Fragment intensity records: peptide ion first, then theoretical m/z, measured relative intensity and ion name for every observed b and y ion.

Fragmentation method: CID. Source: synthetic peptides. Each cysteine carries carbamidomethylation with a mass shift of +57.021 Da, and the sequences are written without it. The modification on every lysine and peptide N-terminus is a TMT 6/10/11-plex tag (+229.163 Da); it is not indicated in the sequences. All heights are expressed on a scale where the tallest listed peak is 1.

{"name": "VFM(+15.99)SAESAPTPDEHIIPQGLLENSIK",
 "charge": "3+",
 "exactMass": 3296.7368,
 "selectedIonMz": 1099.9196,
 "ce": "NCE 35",
 "Mz": [376.276,476.307,489.360,523.326,576.392,615.866,623.342,664.393,690.435,710.374,720.935,777.477,781.412,819.477,846.006,872.906,910.454,929.448,932.561,968.041,985.990,997.486,1016.567,1034.517,1045.646,1068.523,1102.667,1115.618,1127.057,1151.136,1165.576,1183.599,1194.652,1230.725,1240.141,1259.174,1266.624,1294.692,1304.662,1327.778,1338.208,1361.683,1363.677,1405.199,1411.726,1440.862,1461.741,1478.703,1485.260,1553.946,1607.746,1691.005,1970.973],
 "height": [0.080,0.010,0.020,0.010,0.030,0.010,0.020,0.050,0.060,0.020,0.030,0.010,0.040,0.060,0.050,0.540,0.120,0.510,0.100,0.030,0.720,0.050,0.070,0.050,0.060,0.410,0.030,0.050,0.020,0.020,0.030,0.030,0.040,0.040,0.020,0.020,0.110,0.020,0.050,1.000,0.020,0.020,0.020,0.020,0.020,0.200,0.030,0.070,0.030,0.040,0.060,0.010,0.030],
 "assignment": ["y1","b2","y2","y7^2","y3","y9^2","b3","y10^2","y4","b4","y11^2","y12^2","b5","y5","y13^2","b14^2","b6","b15^2","y6","y15^2","b16^2","b7","y16^2","b17^2","y7","b8","y8","y18^2","b19^2","y19^2","b9","b20^2","y20^2","y9","b21^2","y21^2","b10","y22^2","b22^2","y10","y23^2","b23^2","b11","b24^2","y24^2","y11","b25^2","b12","y25^2","y12","b13","y13","b16"]}

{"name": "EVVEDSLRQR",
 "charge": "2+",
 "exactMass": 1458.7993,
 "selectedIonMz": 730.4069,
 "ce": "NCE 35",
 "Mz": [303.178,330.201,359.213,458.281,459.279,551.304,557.350,572.363,579.322,643.351,659.395,686.392,774.422,801.419,888.451,903.464,1001.535,1002.533,1101.601,1157.636,1285.695],
 "height": [0.040,0.010,0.130,0.120,0.030,0.170,0.100,0.020,0.080,0.290,0.680,0.300,0.130,1.000,0.030,0.040,0.020,0.040,0.060,0.060,0.110],
 "assignment": ["y2","y5^2","b1","b2","y3","y9^2","b3","y4","b8^2","b9^2","y5","b4","y6","b5","b6","y7","b7","y8","y9","b8","b9"]}

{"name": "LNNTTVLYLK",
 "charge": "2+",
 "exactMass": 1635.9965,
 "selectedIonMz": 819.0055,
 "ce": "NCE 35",
 "Mz": [343.254,376.276,457.297,489.360,571.340,652.423,672.388,765.507,773.435,864.576,872.504,965.623,985.588,1066.671,1148.651,1180.714,1261.735,1294.757],
 "height": [0.230,0.660,0.200,0.590,0.270,0.900,0.290,1.000,0.480,0.410,0.800,0.500,0.990,0.320,0.720,0.220,0.480,0.610],
 "assignment": ["b1","y1","b2","y2","b3","y3","b4","y4","b5","y5","b6","y6","b7","y7","b8","y8","b9","y9"]}

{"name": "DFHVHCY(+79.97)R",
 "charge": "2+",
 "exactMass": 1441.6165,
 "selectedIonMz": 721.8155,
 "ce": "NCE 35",
 "Mz": [345.197,358.123,418.149,433.230,492.266,513.245,549.721,578.179,629.324,634.760,715.238,728.393,814.307,865.452,951.365,1025.482,1098.434,1268.512],
 "height": [1.000,0.030,0.140,0.150,0.320,0.140,0.180,0.350,0.710,0.230,0.480,0.230,0.180,0.330,0.420,0.050,0.850,0.470],
 "assignment": ["b1","y4^2","y2","b5^2","b2","b6^2","y7^2","y3","b3","b7^2","y4","b4","y5","b5","y6","b6","y7","b7"]}